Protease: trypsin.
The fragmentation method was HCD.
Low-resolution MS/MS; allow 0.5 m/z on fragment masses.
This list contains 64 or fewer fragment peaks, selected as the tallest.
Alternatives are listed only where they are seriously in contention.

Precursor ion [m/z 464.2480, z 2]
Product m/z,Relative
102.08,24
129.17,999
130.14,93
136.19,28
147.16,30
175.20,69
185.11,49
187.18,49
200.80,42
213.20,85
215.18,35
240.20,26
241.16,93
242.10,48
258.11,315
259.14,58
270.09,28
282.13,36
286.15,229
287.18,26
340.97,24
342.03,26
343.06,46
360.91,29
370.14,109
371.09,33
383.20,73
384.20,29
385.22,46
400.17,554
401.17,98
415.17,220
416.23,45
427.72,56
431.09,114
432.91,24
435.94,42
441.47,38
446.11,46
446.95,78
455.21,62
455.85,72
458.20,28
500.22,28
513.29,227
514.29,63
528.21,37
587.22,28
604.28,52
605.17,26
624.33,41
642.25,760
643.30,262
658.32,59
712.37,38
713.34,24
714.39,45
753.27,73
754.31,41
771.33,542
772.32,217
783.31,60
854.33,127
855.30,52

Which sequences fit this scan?
[Carbamidomethyl]-VEEIPQR [good]

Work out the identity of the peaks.
175.20 -> y1+, 400.17 -> y3+, 513.29 -> y4+, 642.25 -> y5+, 771.33 -> y6+, 415.17 -> b3+, 528.21 -> b4+, 383.20 -> y3-NH3+, 624.33 -> y5-H2O+, 129.17 -> a1+, 258.11 -> a2+, 500.22 -> a4+, 286.15 -> b2+ or y2-NH3+, 401.17 -> y3+ iso1, 416.23 -> b3+ iso1, 514.29 -> y4+ iso1, 643.30 -> y5+ iso1, 772.32 -> y6+ iso1

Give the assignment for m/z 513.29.
The ion at m/z 513.29 is y4+, corresponding to the last 4 residues (IPQR), charge 1+.